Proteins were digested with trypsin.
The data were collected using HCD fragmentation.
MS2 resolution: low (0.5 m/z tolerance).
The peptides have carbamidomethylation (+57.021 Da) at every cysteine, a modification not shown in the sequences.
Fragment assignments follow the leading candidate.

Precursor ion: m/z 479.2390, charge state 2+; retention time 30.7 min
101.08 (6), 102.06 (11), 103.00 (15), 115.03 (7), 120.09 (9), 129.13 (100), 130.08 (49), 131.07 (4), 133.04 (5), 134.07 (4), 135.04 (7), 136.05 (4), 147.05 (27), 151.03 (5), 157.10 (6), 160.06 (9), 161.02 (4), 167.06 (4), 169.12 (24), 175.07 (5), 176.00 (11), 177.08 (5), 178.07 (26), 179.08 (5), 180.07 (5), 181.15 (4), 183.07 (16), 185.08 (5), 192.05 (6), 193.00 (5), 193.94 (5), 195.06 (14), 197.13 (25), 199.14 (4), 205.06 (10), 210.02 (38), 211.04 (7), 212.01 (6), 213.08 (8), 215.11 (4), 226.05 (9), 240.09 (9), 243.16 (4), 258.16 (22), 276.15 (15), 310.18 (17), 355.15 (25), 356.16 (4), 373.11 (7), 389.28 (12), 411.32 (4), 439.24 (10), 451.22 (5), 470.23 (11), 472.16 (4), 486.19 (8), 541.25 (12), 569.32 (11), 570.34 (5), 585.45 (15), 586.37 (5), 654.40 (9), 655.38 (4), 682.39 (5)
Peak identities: 129.13 -> y(1)-H2O | 147.05 -> y(1) | 210.02 -> b(2)-H2O | 258.16 -> y(2)-H2O | 276.15 -> y(2) | 439.24 -> y(3) | 470.23 -> p-H2O^2 | 682.39 -> b(5)
Rank 1: NIQYYEK [less likely, 35%] or QVEMPPEK [less likely, 20%]
Precursor neutral mass: 956.463 Da